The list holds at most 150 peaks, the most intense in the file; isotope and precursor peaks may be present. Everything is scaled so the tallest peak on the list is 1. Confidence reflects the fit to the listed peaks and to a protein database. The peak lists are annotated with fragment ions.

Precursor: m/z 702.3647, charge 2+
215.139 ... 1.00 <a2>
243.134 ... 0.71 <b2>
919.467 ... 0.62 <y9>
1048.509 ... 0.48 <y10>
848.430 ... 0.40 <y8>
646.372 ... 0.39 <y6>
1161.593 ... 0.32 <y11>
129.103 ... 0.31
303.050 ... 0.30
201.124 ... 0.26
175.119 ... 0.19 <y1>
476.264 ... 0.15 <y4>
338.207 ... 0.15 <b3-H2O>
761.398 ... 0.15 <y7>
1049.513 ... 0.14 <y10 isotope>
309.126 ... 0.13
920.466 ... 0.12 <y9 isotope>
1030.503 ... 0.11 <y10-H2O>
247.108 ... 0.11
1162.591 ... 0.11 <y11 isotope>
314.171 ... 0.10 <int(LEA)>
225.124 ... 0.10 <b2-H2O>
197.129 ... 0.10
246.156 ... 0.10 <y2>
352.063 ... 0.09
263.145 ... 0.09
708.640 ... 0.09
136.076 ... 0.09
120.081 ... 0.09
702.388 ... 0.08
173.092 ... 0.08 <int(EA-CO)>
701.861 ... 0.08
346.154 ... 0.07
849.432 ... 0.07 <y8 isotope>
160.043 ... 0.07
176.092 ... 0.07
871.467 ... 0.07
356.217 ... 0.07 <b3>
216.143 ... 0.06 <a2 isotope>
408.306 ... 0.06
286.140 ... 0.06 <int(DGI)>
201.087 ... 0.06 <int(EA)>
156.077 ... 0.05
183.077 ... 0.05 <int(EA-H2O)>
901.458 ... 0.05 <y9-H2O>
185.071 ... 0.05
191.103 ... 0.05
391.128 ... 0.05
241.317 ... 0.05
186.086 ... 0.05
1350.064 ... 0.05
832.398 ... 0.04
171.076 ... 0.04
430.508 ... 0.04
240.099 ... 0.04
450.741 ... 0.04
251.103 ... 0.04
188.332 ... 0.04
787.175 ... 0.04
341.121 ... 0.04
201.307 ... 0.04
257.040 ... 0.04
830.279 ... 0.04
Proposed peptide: EILEASDGIMVAR
Certainty: confident
Modified residues: none; Mass error: +1.6 ppm; Bond coverage: 9 of 12; Protein match: Pyruvate kinase PKM (PKM, P14618); Species: Homo sapiens; Specificity: one end was not made by the enzyme; Stretches of unproven order: E1-I2, G8-I9, M10-V11

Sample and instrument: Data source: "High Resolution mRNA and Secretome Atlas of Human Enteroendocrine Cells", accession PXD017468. Organism of origin: Homo sapiens. Human gut organoids were induced to form enteroendocrine cells by transient NEUROG3 expression to map the hormones and peptides these cells secrete. Conditioned media from forskolin-stimulated organoids were split by a 10 kDa filter, and the endogenous peptide filtrate was analysed by LC-MS. Ileal enteroendocrine organoid secretomes are compared with control organoids in triplicate. Conditioned medium collected 24 h after 10 µM forskolin stimulation; 10 kDa filtrate peptides desalted by C18 and SCX STAGE tips; nano-LC on Poroshell C18 (95 min gradient), Orbitrap HF-X, data-dependent top-15 HCD. Sample details: material: organoid conditioned medium; treatment: forskolin; dose: 10 µM; time: 24 h secretion after 5 days differentiation; extract: 10 kDa filtrate, endogenous peptides. Cleaved with trypsin. The fragmentation method was HCD.